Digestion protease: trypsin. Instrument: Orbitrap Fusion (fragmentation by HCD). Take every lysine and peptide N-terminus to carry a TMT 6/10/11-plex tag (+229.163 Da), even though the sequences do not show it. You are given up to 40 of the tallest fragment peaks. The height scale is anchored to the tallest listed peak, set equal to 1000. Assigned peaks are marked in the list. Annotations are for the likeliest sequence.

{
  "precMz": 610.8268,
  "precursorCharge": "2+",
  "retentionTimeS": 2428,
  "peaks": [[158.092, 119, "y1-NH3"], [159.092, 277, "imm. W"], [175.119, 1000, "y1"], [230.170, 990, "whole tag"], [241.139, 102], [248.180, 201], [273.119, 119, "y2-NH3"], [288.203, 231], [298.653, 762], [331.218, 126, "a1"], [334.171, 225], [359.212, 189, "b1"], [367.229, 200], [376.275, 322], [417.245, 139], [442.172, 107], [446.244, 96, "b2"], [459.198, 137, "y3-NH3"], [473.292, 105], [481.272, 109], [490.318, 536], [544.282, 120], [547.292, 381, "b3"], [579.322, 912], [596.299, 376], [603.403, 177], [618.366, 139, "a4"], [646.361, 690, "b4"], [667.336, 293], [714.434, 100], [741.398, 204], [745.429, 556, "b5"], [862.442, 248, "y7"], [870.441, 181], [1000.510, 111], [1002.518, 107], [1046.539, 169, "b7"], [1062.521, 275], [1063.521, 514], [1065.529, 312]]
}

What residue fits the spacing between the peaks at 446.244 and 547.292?
A gap of 101.048 fits threonine (T), residue mass 101.048.

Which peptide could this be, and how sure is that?
ESTVVWDR (99%)

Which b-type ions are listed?
b1, b2, b3, b4, b5 and b7.